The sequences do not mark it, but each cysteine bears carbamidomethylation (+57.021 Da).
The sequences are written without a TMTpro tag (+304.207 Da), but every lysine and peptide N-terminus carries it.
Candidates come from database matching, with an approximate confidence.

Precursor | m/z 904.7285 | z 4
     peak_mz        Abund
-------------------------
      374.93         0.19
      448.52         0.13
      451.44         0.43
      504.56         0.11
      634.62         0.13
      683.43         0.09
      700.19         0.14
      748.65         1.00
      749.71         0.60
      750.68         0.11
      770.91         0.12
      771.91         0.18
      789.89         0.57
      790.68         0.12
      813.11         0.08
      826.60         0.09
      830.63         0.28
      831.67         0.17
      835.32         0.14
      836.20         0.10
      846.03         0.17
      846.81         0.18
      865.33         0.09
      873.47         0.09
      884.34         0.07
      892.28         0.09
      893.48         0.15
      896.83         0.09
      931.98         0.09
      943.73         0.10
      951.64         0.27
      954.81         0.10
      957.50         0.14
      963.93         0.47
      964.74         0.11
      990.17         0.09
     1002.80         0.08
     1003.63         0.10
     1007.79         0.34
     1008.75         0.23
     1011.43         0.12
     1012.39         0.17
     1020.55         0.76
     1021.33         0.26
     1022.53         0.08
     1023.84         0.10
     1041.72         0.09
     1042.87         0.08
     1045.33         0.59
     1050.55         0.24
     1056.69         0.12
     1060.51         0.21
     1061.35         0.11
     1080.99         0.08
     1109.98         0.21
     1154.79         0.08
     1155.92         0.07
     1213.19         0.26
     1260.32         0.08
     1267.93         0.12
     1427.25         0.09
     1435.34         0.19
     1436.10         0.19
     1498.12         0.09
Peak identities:
| m/z | ion |
|---|---|
| 451.44 | y1 |
| 748.65 | y4 |
| 374.93 | y4²⁺ |
| 448.52 | y5²⁺ |
| 1023.84 | y6 |
| 1080.99 | y7 |
| 789.89 | y12²⁺ |
| 1060.51 | y17²⁺ |
| 1109.98 | y18²⁺ |
| 1007.79 | b7 |
| 1267.93 | b9 |
| 963.93 | b15²⁺ |
| 954.81 | b15-H2O²⁺ |
| 634.62 | y3-NH3 or b9²⁺ |
| 749.71 | y4+i |
| 1008.75 | b7+i |
Peptide candidates:
1. TVGTQDTPYMVNGQEIPADTLGQFPSIK | strong
Elemental formula: C148[13C]14H257N35[15N]4O51S
Monoisotopic mass: 3614.8787 Da
Error: +1.7 ppm
Intensity explained: 40%
Cleavages seen: 11 of 27
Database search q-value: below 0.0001
Protein match: Golgin subfamily A member 3 (GOLGA3, Q08378)
Organism: Homo sapiens
Order taken from the database: T1-T7, P8-Y9, N12-E15, P17-L21, P25-I27

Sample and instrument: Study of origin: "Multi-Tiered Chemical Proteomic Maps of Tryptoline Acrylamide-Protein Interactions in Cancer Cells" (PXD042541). Derived from Homo sapiens. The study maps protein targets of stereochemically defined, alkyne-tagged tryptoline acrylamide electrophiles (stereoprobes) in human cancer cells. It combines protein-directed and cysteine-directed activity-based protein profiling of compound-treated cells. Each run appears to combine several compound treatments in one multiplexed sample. Protease: trypsin. How were the ions fragmented? By CID. Fragment tolerance: 0.5 m/z.